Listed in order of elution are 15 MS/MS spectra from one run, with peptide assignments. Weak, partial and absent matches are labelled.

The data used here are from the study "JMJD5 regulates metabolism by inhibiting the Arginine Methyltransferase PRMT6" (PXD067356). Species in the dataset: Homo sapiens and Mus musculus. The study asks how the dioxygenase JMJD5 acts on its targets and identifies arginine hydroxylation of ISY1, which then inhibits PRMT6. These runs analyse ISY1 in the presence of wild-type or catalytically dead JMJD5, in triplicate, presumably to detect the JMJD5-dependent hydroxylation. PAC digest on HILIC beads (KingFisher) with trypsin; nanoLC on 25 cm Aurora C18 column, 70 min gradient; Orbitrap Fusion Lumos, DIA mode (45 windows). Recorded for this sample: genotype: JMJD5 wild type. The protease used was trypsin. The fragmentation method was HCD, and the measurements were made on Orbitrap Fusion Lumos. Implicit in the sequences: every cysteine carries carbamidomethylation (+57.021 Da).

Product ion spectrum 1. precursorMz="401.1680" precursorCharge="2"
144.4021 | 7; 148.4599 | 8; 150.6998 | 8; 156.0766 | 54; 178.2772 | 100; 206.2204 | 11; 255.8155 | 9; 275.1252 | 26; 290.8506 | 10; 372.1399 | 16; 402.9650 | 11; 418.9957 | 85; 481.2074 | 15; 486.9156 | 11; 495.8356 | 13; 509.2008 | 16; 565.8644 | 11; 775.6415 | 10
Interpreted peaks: no assignments
Proposed peptide: no confident match

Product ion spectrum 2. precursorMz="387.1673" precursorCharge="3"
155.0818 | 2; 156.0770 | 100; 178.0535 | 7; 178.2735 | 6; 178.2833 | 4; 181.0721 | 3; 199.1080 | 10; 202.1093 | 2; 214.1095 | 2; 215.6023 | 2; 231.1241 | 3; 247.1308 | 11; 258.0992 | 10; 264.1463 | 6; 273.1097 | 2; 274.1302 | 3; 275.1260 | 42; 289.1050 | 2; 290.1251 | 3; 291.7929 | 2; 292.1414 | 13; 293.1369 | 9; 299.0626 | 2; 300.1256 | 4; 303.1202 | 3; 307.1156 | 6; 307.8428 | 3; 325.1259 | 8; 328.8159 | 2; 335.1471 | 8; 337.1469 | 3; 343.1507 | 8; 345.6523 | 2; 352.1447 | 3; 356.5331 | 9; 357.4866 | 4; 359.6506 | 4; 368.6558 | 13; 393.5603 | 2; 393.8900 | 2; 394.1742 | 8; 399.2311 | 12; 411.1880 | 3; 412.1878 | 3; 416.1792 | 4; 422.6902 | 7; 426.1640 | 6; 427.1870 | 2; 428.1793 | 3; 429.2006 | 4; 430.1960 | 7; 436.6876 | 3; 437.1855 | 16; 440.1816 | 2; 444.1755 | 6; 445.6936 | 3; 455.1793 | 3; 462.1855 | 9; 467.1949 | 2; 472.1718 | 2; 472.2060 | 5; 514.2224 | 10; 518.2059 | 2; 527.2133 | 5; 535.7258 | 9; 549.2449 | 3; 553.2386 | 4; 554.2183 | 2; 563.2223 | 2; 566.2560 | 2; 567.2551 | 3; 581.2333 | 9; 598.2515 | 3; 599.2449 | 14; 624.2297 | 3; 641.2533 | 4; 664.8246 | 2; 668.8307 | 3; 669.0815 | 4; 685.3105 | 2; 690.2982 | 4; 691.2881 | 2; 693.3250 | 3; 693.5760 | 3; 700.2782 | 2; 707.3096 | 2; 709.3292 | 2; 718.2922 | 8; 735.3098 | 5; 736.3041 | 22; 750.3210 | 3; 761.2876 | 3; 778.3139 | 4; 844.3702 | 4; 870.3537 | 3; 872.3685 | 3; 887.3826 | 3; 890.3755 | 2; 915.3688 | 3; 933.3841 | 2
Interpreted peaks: no assignments
Proposed peptide: none found

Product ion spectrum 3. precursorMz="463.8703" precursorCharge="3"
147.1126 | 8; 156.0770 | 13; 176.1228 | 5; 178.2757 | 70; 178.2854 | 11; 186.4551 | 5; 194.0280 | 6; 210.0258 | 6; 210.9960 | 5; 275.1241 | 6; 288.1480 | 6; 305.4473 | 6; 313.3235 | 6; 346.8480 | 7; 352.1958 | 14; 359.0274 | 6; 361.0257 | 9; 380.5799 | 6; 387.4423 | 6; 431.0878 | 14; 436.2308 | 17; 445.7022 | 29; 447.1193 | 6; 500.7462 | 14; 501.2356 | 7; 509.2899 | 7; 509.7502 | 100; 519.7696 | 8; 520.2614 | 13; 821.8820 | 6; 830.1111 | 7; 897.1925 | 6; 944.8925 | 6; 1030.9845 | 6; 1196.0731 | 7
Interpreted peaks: no assignments
Proposed peptide: none found

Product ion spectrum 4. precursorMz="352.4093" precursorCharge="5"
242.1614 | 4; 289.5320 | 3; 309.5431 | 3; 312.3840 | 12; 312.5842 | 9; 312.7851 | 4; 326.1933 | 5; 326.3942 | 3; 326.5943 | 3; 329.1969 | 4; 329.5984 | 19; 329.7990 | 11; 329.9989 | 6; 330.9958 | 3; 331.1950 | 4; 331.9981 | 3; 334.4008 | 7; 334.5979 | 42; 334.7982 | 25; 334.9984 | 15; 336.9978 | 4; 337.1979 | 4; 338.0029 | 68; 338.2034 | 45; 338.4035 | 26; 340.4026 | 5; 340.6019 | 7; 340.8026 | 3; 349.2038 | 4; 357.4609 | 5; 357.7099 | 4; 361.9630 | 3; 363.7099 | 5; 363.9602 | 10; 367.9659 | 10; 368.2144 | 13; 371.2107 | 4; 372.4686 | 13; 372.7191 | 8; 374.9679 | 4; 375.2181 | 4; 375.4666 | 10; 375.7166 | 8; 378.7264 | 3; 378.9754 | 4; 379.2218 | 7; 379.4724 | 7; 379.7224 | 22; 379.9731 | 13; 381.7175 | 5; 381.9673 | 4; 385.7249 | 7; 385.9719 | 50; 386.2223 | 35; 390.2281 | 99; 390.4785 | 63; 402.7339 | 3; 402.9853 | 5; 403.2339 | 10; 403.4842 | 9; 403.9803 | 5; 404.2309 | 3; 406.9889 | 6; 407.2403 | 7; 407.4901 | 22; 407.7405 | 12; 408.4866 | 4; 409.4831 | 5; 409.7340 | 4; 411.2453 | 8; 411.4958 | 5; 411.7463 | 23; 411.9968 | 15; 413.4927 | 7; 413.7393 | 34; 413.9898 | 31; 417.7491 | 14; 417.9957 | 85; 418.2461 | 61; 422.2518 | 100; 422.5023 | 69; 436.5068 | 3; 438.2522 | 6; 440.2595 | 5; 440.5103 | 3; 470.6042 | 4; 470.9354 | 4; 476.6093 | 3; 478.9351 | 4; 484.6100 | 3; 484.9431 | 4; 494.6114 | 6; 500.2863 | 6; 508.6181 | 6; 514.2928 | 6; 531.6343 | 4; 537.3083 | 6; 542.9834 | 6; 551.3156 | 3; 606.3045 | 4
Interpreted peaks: no assignments
Proposed peptide: no confident match

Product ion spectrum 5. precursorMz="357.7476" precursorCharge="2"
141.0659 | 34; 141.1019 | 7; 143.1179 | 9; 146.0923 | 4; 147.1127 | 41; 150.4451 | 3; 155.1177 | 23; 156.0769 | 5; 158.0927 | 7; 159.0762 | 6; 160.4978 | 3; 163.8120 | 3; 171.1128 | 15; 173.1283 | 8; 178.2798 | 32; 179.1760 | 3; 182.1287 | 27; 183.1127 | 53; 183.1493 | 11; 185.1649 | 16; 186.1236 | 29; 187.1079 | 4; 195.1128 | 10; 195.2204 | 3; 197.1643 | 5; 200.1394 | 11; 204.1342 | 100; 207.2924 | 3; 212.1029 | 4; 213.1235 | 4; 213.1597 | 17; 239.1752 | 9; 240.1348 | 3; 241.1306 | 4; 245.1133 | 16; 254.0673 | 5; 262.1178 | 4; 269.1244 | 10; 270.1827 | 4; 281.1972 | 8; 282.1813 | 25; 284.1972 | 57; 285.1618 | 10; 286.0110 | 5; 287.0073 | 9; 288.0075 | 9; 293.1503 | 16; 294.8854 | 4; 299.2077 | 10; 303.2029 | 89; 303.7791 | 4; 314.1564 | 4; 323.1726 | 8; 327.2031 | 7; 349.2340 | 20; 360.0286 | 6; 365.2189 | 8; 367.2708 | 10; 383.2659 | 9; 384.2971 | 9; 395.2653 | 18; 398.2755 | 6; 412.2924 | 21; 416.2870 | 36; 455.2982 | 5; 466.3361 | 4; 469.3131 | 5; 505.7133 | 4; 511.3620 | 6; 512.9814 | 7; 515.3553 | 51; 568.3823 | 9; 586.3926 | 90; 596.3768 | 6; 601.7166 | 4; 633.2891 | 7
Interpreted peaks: y1 at 147.1127, y2 at 204.1342, y3 at 303.2029, y4 at 416.2870, y5 at 515.3553, y6 at 586.3926, b2 at 200.1394, b3 at 299.2077, b4 at 412.2924, b5 at 511.3620, b6 at 568.3823, y2-H2O at 186.1236, y2-NH3 at 187.1079, y4-H2O at 398.2755, b2-H2O at 182.1287, b2-NH3 at 183.1127, b3-H2O at 281.1972, b3-NH3 at 282.1813, b4-NH3 at 395.2653, a4 at 384.2971, parent-NH3²⁺ at 349.2340, internal-AV-CO at 143.1179, internal-AV at 171.1128, internal-VI-CO at 185.1649, internal-VI at 213.1597, internal-IVG at 270.1827, internal-AVI at 284.1972, internal-AVIV at 383.2659
Proposed peptide: KAVIVGK [probable]

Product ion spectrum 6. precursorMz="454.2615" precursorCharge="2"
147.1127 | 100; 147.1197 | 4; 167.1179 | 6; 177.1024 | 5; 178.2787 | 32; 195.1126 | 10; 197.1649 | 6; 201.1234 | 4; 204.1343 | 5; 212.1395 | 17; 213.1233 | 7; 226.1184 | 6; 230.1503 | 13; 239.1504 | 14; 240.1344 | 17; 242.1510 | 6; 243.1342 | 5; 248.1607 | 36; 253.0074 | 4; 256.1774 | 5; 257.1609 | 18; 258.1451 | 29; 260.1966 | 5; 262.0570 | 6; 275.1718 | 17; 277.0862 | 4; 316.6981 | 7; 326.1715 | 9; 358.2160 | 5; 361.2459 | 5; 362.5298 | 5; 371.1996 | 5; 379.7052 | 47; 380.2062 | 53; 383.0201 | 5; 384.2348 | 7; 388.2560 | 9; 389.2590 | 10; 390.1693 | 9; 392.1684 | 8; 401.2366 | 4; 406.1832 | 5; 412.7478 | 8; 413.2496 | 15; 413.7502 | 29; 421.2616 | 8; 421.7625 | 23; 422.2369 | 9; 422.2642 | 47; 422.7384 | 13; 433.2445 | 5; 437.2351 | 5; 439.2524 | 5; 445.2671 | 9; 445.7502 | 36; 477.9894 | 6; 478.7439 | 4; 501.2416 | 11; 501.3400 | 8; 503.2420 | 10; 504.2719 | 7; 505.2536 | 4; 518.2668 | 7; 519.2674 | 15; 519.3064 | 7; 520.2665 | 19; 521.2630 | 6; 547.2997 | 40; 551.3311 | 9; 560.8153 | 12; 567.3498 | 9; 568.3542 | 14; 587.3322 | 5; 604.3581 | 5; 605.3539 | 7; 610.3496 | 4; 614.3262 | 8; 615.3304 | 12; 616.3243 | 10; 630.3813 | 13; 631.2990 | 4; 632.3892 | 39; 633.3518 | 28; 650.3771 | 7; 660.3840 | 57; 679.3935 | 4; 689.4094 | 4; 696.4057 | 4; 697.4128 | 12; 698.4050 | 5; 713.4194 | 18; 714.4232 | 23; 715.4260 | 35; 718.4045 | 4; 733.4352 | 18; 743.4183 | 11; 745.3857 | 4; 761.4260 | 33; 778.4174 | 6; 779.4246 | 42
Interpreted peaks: no assignments
Proposed peptide: not identified

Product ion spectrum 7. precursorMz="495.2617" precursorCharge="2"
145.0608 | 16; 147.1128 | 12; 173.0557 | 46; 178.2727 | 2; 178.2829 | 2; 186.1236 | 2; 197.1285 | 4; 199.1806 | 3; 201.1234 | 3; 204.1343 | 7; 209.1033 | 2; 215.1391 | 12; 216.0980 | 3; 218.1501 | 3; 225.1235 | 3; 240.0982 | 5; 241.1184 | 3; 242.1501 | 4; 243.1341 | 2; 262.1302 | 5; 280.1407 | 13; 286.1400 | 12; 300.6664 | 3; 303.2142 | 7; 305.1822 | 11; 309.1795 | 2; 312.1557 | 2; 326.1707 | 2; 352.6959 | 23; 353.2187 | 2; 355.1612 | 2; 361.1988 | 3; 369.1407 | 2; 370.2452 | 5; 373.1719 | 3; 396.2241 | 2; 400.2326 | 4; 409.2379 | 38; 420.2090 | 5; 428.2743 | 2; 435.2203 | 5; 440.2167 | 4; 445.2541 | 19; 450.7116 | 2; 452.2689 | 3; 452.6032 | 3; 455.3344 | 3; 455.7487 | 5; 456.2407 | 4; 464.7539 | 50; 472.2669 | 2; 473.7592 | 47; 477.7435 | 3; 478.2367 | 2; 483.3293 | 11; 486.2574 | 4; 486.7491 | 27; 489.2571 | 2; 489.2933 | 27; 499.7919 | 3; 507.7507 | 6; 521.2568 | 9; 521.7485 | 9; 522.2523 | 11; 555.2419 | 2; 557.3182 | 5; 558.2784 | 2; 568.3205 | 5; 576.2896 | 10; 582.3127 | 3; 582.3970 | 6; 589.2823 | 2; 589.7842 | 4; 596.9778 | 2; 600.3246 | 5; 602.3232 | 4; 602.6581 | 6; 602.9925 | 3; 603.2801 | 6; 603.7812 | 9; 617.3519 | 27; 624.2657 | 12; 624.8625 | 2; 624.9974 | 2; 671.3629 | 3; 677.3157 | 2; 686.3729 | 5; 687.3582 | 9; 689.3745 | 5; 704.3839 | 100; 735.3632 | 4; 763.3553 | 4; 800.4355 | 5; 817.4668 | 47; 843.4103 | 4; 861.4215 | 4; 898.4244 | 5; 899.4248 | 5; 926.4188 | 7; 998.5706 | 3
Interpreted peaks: no assignments
Proposed peptide: no confident match

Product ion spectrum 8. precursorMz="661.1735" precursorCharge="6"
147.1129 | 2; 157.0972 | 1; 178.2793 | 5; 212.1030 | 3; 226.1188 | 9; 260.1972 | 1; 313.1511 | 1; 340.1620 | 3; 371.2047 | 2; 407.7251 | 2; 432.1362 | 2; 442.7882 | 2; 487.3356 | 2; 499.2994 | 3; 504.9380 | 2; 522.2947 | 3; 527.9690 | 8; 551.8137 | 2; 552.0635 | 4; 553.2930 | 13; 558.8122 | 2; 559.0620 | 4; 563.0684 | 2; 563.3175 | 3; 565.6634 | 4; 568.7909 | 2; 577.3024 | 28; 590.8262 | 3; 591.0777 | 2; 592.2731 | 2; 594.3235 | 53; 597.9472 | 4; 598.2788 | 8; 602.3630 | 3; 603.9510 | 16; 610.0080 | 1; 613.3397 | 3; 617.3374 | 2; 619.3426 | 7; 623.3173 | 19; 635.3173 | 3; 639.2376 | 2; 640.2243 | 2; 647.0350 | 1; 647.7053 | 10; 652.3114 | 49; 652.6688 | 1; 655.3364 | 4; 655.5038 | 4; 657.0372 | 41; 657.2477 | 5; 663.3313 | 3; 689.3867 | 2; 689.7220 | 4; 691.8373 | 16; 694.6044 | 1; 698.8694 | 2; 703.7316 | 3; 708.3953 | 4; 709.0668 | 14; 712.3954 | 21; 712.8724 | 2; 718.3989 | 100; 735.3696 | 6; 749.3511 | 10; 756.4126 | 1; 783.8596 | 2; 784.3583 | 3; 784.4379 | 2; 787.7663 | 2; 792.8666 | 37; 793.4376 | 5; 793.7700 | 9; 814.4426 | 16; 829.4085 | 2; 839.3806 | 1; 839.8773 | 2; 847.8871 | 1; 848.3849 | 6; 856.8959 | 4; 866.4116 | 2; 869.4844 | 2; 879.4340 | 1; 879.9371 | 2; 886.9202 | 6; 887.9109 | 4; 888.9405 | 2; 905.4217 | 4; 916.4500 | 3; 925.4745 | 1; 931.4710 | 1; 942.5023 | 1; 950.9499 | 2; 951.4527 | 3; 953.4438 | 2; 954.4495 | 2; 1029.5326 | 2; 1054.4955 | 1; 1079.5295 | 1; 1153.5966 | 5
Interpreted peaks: no assignments
Proposed peptide: unidentified

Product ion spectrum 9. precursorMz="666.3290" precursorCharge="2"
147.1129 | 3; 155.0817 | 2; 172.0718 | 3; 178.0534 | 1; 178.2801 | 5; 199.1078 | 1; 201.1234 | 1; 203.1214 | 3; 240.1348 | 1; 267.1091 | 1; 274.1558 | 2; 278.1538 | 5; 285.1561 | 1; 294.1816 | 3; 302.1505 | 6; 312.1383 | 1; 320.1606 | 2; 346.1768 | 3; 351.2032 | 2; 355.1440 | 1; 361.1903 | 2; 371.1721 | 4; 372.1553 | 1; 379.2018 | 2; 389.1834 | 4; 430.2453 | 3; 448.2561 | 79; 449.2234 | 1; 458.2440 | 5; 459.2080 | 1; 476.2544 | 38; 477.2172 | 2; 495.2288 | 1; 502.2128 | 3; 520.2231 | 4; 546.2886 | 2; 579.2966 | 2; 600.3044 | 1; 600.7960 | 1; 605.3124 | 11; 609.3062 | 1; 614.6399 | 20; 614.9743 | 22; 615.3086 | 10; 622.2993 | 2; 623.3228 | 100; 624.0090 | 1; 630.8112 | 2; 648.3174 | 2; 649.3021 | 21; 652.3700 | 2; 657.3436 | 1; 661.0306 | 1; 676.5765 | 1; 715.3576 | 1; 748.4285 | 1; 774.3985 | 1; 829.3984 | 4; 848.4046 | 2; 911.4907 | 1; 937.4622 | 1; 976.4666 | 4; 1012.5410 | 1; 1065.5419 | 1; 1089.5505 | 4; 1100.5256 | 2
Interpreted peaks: no assignments
Proposed peptide: unidentified

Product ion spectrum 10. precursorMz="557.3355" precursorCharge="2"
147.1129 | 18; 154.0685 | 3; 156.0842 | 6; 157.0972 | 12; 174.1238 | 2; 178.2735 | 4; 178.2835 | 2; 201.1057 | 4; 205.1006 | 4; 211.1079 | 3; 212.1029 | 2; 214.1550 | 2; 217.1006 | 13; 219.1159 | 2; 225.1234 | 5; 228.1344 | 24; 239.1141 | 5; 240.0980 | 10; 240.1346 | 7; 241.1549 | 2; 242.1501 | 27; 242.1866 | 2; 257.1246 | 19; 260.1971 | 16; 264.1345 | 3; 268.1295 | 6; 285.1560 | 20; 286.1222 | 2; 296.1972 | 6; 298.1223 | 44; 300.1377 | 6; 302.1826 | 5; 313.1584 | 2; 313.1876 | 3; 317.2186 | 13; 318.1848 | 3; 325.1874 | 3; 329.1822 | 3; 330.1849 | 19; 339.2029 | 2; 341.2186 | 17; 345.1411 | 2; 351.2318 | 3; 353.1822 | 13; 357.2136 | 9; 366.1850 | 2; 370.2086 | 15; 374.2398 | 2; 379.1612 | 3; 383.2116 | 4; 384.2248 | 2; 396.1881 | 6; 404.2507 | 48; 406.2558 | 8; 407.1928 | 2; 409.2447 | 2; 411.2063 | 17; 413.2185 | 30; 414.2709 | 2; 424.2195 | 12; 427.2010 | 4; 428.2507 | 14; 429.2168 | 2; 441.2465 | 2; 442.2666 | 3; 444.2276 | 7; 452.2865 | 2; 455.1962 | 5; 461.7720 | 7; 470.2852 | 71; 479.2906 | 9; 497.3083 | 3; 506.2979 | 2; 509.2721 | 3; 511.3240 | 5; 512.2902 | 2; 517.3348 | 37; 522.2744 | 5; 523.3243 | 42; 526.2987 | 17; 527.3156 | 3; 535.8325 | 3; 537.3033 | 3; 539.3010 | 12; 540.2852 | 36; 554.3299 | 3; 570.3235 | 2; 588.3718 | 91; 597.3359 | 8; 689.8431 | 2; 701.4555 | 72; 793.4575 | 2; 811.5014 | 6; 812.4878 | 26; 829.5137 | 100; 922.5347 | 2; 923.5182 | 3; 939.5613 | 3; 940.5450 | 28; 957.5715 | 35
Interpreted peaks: no assignments
Proposed peptide: unidentified

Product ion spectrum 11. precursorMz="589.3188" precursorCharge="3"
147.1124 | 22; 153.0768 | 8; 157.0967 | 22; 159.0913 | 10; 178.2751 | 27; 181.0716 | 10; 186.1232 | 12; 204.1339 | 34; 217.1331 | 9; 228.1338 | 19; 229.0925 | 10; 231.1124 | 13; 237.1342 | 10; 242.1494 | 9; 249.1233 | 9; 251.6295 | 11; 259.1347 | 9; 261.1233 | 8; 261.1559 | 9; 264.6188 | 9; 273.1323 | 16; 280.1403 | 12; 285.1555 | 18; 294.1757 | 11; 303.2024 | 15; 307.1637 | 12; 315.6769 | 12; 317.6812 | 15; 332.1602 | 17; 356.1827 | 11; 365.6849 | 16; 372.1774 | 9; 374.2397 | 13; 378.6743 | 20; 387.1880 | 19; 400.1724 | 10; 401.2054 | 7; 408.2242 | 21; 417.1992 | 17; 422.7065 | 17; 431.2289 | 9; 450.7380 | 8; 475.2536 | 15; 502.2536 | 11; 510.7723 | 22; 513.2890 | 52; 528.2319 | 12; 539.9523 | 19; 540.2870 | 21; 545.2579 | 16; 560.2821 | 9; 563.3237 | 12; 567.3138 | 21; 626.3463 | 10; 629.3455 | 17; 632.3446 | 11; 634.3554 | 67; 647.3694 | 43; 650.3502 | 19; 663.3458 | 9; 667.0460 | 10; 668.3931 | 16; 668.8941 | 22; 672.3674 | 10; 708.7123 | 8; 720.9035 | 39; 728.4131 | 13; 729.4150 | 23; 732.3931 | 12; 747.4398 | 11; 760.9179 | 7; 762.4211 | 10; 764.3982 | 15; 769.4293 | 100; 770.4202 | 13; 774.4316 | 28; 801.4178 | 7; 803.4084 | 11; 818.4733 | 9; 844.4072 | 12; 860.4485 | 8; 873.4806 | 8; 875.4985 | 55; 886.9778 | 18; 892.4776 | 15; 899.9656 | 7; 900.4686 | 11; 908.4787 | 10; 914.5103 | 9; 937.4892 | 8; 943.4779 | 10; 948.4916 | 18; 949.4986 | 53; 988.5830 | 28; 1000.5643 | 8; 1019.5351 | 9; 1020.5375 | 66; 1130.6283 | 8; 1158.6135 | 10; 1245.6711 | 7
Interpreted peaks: y1 at 147.1124, y3 at 408.2242, y5 at 650.3502, y10²⁺ at 647.3694, y11²⁺ at 720.9035, y12²⁺ at 769.4293, y12³⁺ at 513.2890, b3 at 229.0925, y5-H2O at 632.3446, y6-NH3 at 732.3931, y7-NH3 at 860.4485, y12-NH3²⁺ at 760.9179, b14-H2O²⁺ at 801.4178
Proposed peptide: GGNPFLFRQVLENFK [probable]

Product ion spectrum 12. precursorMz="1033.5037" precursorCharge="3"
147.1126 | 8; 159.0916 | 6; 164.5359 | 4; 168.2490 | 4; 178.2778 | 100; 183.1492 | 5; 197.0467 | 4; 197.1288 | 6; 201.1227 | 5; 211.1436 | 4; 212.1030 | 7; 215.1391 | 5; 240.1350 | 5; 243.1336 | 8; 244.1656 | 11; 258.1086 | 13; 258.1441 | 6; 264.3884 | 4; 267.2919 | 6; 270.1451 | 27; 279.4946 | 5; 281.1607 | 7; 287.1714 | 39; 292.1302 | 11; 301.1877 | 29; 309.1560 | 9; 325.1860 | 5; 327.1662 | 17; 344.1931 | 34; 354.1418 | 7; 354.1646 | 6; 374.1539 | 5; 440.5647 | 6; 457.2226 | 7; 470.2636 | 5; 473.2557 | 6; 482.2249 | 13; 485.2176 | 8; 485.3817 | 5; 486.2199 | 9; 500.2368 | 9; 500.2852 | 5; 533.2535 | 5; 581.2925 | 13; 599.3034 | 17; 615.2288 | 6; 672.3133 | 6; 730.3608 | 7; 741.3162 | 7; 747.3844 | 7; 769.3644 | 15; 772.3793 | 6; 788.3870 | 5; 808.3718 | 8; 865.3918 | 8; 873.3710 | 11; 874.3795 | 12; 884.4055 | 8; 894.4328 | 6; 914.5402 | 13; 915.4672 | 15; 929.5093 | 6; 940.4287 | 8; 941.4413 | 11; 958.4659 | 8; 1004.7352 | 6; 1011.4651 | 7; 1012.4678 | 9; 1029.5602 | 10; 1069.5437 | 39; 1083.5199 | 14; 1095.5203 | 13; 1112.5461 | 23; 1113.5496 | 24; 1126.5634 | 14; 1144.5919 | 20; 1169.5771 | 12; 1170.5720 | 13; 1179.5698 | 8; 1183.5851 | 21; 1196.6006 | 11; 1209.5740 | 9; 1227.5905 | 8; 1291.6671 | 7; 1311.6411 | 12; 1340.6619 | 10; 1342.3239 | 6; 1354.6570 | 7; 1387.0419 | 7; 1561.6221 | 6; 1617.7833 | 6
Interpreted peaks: no assignments
Proposed peptide: not identified

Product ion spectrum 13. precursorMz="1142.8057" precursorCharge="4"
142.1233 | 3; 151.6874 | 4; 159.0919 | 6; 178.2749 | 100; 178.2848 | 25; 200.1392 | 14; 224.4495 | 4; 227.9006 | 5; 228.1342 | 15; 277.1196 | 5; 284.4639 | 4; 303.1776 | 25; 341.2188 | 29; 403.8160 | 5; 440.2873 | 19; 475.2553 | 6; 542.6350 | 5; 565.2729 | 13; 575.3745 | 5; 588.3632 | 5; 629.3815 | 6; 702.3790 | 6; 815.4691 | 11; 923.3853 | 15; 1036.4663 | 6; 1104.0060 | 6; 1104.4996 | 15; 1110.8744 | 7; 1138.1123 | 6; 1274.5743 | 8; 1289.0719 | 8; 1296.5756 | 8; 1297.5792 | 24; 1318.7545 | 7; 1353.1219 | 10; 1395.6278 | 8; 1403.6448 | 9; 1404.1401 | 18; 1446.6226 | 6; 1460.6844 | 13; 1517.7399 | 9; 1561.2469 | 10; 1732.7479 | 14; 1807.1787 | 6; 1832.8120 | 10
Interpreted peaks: no assignments
Proposed peptide: no reliable match

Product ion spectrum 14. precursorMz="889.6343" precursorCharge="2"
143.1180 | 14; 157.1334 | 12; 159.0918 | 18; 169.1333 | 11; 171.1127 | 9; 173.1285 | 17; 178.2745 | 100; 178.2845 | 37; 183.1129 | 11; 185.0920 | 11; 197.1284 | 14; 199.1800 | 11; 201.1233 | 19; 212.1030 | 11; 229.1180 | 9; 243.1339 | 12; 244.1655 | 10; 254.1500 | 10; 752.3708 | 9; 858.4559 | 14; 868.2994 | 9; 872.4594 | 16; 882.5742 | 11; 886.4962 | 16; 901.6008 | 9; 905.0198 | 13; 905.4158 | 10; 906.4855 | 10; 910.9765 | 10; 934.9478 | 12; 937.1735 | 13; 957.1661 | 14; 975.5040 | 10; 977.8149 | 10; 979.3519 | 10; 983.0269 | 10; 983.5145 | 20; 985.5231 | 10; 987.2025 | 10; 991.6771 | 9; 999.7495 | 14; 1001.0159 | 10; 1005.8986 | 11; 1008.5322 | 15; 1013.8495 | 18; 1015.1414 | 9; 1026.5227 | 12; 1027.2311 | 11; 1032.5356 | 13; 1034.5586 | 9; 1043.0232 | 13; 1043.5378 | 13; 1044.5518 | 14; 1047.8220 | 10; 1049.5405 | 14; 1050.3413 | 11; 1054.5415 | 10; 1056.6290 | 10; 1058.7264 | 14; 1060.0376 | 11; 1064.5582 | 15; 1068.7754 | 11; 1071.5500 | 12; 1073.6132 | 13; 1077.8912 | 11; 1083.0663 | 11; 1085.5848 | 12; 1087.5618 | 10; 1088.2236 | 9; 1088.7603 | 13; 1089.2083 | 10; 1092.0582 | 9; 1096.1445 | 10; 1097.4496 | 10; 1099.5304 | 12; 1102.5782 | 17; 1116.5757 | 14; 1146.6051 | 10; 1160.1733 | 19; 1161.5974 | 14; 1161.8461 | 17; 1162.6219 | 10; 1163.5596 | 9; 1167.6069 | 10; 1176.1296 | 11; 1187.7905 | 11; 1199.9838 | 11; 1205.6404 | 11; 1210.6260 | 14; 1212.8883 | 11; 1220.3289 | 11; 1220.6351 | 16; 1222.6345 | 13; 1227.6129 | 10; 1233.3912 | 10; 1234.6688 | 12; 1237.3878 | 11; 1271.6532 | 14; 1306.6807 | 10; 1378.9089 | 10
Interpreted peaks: no assignments
Proposed peptide: no peptide assigned

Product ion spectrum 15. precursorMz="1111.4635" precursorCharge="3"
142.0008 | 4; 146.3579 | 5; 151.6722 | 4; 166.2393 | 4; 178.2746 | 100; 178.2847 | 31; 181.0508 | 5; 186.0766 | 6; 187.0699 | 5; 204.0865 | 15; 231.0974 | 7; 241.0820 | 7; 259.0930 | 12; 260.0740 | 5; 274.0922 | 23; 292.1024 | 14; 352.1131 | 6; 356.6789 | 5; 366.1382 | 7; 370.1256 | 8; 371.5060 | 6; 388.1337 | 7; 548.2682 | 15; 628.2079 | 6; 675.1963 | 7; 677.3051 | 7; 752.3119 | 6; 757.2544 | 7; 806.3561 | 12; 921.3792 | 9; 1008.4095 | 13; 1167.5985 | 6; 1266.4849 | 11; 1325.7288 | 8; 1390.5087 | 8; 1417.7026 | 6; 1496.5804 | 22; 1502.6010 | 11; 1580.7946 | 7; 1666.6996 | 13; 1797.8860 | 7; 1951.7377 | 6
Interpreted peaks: no assignments
Proposed peptide: no reliable match